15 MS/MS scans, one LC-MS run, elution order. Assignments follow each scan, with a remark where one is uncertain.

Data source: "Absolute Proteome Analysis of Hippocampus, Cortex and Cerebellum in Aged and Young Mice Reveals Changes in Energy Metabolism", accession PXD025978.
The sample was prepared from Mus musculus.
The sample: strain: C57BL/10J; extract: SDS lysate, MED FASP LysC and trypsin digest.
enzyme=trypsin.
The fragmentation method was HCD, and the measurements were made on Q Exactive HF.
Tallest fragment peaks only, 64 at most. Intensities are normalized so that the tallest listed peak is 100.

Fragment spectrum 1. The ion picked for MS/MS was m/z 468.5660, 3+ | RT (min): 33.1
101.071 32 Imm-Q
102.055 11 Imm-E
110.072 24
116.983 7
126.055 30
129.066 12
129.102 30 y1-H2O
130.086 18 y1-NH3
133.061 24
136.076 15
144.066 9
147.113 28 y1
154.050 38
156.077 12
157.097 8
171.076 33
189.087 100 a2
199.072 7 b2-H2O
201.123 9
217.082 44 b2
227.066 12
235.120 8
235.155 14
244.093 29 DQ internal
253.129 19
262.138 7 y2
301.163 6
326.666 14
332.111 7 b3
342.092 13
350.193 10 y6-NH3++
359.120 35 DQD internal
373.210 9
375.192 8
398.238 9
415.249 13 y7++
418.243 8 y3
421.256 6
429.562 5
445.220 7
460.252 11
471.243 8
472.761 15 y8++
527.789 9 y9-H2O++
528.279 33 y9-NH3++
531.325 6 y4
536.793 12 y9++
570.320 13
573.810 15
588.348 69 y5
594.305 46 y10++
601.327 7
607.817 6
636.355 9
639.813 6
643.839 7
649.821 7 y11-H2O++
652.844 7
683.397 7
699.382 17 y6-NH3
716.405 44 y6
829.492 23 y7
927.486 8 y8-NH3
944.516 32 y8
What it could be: {"SEDQDLQGLRDK": "99%"}
Modifications: none
Intensity explained: 61%
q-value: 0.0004
From protein: Methyl-CpG-binding protein 2 (Mecp2, Q9Z2D6)
Stretches of unproven order: S1-E2

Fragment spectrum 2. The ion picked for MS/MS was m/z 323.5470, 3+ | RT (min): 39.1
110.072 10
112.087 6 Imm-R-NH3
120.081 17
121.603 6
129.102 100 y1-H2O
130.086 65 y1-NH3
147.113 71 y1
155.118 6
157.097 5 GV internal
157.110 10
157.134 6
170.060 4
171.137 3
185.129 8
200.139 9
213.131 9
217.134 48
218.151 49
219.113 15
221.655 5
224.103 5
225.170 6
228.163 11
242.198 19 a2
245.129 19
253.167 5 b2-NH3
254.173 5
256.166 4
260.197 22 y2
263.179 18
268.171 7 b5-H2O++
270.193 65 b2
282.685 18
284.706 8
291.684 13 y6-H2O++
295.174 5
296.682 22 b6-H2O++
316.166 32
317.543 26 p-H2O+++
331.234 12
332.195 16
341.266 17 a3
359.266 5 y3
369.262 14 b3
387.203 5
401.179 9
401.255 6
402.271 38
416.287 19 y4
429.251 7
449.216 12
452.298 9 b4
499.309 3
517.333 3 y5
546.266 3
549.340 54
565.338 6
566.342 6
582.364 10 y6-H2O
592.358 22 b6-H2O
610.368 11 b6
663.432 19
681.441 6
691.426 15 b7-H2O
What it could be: {"RLVT[Dehydrated]TGVLK": "65%", "RLVTT[Dehydrated]GVLK": "25%"}
The peaks do not settle the modification site.

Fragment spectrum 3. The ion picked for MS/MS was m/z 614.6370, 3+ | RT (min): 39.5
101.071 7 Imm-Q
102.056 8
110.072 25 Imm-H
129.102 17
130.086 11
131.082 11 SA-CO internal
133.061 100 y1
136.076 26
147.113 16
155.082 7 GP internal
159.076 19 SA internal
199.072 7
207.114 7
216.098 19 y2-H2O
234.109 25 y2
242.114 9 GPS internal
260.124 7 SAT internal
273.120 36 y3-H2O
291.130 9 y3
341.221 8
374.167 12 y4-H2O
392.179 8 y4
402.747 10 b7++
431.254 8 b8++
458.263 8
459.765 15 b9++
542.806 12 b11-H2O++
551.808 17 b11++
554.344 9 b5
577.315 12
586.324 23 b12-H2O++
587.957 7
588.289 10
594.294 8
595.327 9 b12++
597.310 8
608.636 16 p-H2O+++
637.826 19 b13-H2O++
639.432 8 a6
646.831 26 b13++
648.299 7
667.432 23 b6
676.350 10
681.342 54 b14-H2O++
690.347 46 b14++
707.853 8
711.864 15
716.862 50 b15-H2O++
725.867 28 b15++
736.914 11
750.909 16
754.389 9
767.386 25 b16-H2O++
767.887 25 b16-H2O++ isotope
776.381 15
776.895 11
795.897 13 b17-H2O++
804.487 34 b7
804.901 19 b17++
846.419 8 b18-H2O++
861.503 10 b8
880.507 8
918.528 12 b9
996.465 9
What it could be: {"RVLGQLHGGPSSCSATGTN": "99%"}
Modifications: none
Intensity explained: 75%
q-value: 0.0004
From protein: Protease 1 (P15636)
Stretches of unproven order: R1-Q5, P10-S11

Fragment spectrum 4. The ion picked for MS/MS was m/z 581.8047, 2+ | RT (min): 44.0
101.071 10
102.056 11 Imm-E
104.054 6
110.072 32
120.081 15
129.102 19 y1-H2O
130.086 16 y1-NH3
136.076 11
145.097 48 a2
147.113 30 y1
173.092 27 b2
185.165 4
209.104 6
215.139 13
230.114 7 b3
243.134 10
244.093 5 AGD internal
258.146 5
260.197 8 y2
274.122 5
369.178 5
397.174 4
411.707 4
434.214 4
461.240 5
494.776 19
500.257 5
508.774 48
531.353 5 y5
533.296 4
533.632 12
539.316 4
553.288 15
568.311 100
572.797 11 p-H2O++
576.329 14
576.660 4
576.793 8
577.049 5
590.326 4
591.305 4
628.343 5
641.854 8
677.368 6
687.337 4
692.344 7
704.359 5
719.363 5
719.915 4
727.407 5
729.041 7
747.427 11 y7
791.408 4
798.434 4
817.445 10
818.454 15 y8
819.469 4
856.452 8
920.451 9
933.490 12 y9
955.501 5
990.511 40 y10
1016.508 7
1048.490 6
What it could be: {"TAGDASESALLK": "99%"}
Modifications: none
Intensity explained: 35%
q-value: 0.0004
From protein: Sodium/potassium-transporting ATPase subunit alpha-2 (Atp1a2, Q6PIE5)
Stretches of unproven order: T1-A2, S6-E7, S8-L10

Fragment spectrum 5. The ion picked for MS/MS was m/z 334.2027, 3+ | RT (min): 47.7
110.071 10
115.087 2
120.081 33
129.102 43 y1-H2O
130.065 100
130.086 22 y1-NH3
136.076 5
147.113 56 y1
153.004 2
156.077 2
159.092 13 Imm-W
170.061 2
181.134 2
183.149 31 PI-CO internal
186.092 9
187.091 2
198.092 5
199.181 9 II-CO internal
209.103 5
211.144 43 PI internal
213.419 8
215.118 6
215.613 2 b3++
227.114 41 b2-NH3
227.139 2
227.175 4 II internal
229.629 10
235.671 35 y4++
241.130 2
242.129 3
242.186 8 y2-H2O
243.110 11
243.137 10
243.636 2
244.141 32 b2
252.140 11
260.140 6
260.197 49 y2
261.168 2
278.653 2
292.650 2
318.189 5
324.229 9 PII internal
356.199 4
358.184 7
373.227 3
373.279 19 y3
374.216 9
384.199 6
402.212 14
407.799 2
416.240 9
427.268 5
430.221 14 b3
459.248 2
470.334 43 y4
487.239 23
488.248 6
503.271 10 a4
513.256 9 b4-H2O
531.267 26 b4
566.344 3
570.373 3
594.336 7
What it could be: {"SRWTPIIK": "99%"}
Modifications: none
Intensity explained: 59%
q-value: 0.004
From protein: Syntaxin-binding protein 1 (Stxbp1, O08599)
Stretches of unproven order: S1-R2

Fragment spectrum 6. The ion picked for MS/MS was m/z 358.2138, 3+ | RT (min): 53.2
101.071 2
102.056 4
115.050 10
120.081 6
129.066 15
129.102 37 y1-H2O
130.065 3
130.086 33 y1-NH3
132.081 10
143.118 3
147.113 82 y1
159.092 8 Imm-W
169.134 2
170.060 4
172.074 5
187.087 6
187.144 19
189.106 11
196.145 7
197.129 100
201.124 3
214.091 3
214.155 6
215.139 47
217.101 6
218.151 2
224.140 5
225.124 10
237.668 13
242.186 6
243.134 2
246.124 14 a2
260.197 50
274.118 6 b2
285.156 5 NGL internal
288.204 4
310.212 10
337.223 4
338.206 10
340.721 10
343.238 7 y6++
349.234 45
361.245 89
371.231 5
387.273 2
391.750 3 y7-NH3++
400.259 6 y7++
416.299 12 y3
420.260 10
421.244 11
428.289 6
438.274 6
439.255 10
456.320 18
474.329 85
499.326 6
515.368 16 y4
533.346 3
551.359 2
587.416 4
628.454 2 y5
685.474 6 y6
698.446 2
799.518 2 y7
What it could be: {"SWNGLVLRK": "90%", "SWNGLVRLK": "10%"}
The peaks leave doubt about the order of one residue pair.
Modifications: none
Intensity explained: 25%
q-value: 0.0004
From protein: Trafficking protein particle complex subunit 10 (Trappc10, Q3TLI0)
Stretches of unproven order: S1-W2, L7-R8

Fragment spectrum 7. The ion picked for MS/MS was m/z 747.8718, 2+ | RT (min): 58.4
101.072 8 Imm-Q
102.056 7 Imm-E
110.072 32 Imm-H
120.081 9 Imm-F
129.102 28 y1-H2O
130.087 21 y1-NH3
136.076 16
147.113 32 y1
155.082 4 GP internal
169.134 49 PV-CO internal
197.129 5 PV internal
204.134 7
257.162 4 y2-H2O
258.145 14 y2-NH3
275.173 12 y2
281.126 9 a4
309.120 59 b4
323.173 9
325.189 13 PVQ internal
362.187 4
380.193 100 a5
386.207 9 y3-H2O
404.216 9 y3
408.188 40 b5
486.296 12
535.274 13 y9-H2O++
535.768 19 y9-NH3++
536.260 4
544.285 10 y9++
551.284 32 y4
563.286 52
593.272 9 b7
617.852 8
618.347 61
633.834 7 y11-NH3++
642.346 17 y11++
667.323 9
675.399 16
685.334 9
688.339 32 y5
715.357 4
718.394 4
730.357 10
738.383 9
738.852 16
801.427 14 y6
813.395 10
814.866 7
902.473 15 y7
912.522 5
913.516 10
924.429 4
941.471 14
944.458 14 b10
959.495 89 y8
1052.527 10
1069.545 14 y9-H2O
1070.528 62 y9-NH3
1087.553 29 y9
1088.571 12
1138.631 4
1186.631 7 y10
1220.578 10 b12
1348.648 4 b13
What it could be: {"GD[Dehydrated]GPVQGTIHFEQK": "85%", "anything else": "15%"}
Modifications: dehydration on D2
Intensity explained: 72%
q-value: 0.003
From protein: Superoxide dismutase [Cu-Zn] (Sod1, P08228)
Stretches of unproven order: G1-G3

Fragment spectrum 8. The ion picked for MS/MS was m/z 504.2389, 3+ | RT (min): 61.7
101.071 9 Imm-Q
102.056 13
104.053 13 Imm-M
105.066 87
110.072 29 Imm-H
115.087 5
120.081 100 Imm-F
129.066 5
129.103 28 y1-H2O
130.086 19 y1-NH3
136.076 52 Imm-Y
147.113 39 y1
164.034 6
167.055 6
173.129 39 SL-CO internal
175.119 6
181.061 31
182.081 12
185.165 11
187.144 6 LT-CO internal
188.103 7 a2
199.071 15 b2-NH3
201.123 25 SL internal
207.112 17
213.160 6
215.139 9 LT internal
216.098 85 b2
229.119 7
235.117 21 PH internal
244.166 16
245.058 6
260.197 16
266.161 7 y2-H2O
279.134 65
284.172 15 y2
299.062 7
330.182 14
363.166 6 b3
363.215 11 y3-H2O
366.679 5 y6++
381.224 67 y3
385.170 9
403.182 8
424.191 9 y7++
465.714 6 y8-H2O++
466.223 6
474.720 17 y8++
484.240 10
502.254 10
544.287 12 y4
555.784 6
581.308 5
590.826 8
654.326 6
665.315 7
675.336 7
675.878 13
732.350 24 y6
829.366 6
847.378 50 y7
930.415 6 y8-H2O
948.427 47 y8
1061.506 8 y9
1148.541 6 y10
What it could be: {"SQFSLTN[Deamidated]GMYPHK": "99%"}
Modifications: deamidation on N7
Intensity explained: 64%
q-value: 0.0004
From protein: Large ribosomal subunit protein eL6 (Rpl6, P47911)
Stretches of unproven order: S1-Q2, G8-M9

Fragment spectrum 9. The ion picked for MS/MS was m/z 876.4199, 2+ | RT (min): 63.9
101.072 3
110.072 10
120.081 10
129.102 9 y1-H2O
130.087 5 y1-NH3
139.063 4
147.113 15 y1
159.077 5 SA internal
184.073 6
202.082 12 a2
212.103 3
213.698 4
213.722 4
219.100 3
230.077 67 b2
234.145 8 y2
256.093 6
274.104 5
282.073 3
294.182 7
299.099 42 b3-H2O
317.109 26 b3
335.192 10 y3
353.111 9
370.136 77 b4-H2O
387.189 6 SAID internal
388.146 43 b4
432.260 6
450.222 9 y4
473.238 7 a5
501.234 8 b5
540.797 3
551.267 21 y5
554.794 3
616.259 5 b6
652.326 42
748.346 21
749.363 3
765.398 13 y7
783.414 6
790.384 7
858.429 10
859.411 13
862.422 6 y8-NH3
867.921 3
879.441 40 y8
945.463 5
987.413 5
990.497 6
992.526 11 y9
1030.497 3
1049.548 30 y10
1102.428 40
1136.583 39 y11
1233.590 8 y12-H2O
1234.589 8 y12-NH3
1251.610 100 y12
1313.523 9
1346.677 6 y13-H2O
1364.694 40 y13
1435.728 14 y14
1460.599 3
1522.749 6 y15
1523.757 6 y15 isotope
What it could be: {"N[Deamidated]NSAIDSGINLTTDTSK": "70%", "NN[Deamidated]SAIDSGINLTTDTSK": "25%"}
The peaks do not settle the modification site.
From protein: Plasma membrane calcium-transporting ATPase 2 (Atp2b2, Q9R0K7)

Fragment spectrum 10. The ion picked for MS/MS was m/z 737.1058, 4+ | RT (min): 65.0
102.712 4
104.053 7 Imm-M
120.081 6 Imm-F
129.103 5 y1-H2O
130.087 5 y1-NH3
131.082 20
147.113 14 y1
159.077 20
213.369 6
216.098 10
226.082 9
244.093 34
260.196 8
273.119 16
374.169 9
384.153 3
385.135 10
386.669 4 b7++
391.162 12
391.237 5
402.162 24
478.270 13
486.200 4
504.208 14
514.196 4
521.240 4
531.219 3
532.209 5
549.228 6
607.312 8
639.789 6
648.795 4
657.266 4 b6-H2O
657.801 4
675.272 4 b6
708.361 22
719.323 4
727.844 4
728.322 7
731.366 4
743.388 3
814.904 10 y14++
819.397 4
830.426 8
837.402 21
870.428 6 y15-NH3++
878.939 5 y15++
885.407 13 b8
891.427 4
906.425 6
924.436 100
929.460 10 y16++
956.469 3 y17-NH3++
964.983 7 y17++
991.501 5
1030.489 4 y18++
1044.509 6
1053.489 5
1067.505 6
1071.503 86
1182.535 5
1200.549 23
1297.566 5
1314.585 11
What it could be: {"FHDTSSPLMATQSSAETHWAVRVEEK selected as M+1": "90%"}
Modifications: none
Intensity explained: 15%
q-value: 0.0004
From protein: Epidermal growth factor receptor substrate 15-like 1 (Eps15l1, Q60902)
Stretches of unproven order: F1-S6, S13-E25

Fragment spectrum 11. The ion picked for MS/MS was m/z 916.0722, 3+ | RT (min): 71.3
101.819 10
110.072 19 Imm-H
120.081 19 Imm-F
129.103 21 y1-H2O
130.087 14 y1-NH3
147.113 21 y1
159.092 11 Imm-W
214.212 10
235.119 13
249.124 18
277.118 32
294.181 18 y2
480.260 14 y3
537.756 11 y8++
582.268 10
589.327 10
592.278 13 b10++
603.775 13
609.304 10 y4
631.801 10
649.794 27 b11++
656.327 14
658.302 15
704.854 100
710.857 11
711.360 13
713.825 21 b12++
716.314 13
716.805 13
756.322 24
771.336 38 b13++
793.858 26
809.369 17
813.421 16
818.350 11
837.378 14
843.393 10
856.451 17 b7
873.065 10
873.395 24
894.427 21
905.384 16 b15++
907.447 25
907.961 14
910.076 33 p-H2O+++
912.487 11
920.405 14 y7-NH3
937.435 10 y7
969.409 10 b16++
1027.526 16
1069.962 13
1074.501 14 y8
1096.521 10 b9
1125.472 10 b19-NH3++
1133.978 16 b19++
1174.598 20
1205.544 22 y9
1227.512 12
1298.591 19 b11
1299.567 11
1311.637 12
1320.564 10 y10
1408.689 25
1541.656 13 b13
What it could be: {"EIRSQLECHSDQN[Deamidated]MHQAEEWFK": "99%"}
Modifications: deamidation on N13
Intensity explained: 42%
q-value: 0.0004
From protein: Neurofilament medium polypeptide (Nefm, P08553)
Stretches of unproven order: E1-E7, C8-H9, A17-E18

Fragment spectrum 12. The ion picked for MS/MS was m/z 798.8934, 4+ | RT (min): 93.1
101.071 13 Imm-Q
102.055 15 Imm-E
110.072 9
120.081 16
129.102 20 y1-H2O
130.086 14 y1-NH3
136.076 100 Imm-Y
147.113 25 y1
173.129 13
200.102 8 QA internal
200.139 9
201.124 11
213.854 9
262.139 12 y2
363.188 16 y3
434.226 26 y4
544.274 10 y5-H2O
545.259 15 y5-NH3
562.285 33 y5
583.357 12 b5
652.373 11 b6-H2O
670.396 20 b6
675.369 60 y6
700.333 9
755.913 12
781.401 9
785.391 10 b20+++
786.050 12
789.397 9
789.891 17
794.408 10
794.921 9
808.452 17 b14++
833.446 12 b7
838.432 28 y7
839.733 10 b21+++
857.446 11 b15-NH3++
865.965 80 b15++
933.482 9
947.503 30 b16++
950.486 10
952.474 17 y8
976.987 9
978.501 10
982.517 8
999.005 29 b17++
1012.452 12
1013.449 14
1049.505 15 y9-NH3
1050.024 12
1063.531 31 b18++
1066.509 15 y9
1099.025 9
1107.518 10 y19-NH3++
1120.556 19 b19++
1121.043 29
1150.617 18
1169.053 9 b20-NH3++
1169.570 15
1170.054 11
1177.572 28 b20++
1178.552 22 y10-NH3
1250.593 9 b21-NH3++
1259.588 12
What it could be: {"RALIESYQNLTRVADYCENNYIQATDK selected as M+1": "98%"}
Modifications: none
Intensity explained: 71%
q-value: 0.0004
From protein: Abl interactor 1 (Abi1, Q8CBW3)
Stretches of unproven order: R1-E5, Q8-A14

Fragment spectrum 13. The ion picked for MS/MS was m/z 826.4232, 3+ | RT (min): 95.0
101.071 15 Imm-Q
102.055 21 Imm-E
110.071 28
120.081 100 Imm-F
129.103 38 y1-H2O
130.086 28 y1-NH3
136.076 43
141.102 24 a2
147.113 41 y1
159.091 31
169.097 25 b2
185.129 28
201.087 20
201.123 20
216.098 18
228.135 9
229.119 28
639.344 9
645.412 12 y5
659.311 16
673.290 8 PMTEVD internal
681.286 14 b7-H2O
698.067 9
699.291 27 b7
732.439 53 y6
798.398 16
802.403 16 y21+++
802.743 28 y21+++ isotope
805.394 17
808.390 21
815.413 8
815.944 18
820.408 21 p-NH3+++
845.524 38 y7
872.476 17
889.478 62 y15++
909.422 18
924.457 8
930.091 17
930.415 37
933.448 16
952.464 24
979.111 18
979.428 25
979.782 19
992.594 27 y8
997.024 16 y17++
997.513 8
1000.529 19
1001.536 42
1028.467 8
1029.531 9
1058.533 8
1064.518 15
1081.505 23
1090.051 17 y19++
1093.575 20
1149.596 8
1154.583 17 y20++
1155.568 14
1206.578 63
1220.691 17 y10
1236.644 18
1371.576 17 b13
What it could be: {"APEGESQPMTEVDLFISTQRIK selected as M+1": "99%"}
Modifications: none
Intensity explained: 46%
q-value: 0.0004
From protein: Amyloid-beta A4 precursor protein-binding family A member 1 (Apba1, B2RUJ5)
Stretches of unproven order: G4-E5, S6-Q7, P8-V12, T18-I21

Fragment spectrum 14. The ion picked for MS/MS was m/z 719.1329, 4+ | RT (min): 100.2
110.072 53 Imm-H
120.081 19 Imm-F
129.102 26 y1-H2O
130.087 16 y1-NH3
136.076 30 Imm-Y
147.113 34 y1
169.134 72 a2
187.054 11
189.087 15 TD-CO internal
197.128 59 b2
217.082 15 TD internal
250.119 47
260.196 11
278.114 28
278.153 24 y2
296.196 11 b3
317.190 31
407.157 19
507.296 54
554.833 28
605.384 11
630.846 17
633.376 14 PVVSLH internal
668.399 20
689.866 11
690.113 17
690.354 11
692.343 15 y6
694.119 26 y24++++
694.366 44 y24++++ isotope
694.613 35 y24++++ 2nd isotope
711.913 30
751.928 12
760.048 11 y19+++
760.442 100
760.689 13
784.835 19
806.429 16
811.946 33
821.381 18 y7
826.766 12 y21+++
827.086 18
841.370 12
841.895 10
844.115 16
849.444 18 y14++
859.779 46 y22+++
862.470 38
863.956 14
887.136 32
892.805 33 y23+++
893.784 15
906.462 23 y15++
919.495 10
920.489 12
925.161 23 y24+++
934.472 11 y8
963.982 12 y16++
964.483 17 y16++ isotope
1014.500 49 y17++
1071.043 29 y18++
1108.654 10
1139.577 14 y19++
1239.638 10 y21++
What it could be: {"VPVVSLHITDNPSRYFLLENNSVMK selected as M+1": "99%"}
Modifications: none
Intensity explained: 53%
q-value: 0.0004
From protein: Inactive dipeptidyl peptidase 10 (Dpp10, Q6NXK7)
Stretches of unproven order: S5-L6, P12-L17, N20-V23

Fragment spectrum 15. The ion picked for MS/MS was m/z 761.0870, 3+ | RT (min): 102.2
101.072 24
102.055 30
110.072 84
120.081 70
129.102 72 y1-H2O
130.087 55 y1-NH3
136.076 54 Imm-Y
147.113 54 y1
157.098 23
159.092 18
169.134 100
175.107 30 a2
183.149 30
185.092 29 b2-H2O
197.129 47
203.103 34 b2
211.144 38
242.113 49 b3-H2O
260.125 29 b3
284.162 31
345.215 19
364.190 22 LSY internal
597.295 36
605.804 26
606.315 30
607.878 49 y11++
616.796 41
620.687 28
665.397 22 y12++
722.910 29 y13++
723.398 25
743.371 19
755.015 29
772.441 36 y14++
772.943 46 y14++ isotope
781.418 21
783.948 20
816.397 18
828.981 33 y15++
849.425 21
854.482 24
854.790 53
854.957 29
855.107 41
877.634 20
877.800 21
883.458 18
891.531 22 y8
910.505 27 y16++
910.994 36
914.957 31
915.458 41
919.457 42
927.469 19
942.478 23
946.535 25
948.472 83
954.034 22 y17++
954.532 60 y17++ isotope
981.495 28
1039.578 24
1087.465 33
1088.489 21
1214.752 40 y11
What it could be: {"TTGLSYLVDDPLLSVRTSTIK selected as M+2": "90%"}
Modifications: none
Intensity explained: 36%
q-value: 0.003
From protein: A-type voltage-gated potassium channel KCND3 (Kcnd3, Q9Z0V1)
Stretches of unproven order: P11-L13, S14-I20